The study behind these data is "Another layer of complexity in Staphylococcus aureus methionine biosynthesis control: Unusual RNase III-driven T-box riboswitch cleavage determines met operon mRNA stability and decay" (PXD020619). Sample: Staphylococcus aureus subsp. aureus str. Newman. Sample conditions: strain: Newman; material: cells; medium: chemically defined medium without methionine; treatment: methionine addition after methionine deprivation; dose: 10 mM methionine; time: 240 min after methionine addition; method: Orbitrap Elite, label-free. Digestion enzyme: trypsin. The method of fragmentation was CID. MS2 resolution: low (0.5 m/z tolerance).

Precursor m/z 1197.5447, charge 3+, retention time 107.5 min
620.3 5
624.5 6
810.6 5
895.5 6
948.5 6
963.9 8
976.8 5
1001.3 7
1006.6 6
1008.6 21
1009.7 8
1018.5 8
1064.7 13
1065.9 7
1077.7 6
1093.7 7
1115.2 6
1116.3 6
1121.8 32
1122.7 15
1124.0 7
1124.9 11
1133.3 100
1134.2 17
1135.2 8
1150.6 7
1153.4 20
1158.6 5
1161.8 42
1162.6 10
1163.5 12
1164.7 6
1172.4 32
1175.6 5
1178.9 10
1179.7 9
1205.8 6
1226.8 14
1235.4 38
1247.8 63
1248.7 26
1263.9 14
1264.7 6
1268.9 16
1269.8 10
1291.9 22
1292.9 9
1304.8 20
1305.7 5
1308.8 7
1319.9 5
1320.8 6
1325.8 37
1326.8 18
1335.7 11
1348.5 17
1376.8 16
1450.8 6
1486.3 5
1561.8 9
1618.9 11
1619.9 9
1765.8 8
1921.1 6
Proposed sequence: YK(+58.01)DQGFVILGFPC(+57.02)NQFGGQEPGSGEEAAQNC(+57.02)K
Posterior probability: 0.30
Labelled peaks: {"y5": 620.3, "y12++": 624.5, "y9": 1006.6, "y10": 1093.7, "y21++": 1133.3, "y11": 1150.6, "b10-H2O": 1161.8, "b10-H2O isotope": 1162.6, "b20++": 1172.4, "y23++": 1235.4, "y12": 1247.8, "y12 isotope": 1248.7, "y24++": 1291.9, "b11-H2O": 1308.8, "y25++": 1348.5, "y13": 1376.8, "b26++": 1450.8, "b27++": 1486.3, "y15": 1561.8, "y16": 1618.9, "y16 isotope": 1619.9, "y17": 1765.8}